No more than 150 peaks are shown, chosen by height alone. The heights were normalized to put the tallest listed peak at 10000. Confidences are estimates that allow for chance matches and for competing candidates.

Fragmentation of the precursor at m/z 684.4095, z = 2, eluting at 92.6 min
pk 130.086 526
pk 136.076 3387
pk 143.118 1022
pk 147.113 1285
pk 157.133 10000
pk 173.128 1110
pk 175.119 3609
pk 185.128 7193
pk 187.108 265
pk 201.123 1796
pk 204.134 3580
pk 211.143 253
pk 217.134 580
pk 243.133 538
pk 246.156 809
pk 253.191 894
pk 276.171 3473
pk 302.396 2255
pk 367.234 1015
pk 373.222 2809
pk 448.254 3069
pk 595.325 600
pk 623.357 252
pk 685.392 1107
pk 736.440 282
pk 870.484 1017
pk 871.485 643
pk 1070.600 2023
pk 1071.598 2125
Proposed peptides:
- ALLSLFKFPFKG	very strong
PTMs: none
Calculated monoisotopic mass: 1366.8013 Da
Intensity explained: 71%
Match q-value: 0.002
Measured neutral mass: 1366.804 Da
Stretches of unproven order: A1-L2, S4-L5, F6-K7, P9-F10, K11-G12
Assignments: a2 157.13, b2 185.13, y2 204.13, int FK 276.17, y4 448.25, int KFP 373.22, y9 isotope 1071.60, y9 1070.60, int LS 201.12, int LS-CO 173.13, y7 870.48, b4-H2O 367.23, y7 isotope 871.49, y5 595.33, y2-NH3 187.11

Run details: The protein sample was treated with trypsin for digestion. MS used: Q Exactive.